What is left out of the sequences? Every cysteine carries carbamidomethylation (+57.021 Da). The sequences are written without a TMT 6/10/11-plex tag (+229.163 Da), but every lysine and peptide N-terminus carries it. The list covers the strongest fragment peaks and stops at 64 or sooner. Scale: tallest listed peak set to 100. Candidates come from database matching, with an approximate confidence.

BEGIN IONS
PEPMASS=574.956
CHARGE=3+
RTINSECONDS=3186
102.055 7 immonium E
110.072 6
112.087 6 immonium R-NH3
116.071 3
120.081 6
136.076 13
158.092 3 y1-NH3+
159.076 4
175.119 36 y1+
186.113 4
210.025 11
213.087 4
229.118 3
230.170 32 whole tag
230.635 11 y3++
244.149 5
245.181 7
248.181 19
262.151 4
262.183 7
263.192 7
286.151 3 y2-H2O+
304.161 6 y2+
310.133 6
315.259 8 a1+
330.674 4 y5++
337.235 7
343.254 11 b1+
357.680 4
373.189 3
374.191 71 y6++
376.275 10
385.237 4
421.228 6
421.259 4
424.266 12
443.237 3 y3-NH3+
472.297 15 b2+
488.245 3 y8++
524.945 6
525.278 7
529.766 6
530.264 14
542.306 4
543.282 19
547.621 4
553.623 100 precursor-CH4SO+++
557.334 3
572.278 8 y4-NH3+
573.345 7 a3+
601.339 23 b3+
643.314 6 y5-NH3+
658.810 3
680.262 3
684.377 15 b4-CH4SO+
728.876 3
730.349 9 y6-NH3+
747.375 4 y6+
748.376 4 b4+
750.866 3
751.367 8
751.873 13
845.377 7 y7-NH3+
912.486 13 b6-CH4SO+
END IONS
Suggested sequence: IEEM(ox)LDSAERER
Match probability: 99%
Close rivals: -
Share of listed intensity explained: 62%
Taxon: Mus musculus
Precursor neutral mass: 1721.846 Da
Order not shown by the fragments: L5-D6, A8-E9

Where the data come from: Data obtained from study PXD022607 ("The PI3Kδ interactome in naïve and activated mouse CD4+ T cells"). The material is from Mus musculus. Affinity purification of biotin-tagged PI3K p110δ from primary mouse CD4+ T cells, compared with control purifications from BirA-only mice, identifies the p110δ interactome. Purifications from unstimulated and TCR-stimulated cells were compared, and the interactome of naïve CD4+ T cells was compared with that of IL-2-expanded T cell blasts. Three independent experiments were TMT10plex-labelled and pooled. Sample conditions: material: CD4+ T cell blasts; extract: streptavidin affinity purification; mixed: p110δ-AviTag vs control pull-down, unstimulated vs TCR-stimulated. Protease for the digest: trypsin. Instrument: Q Exactive Plus, HCD.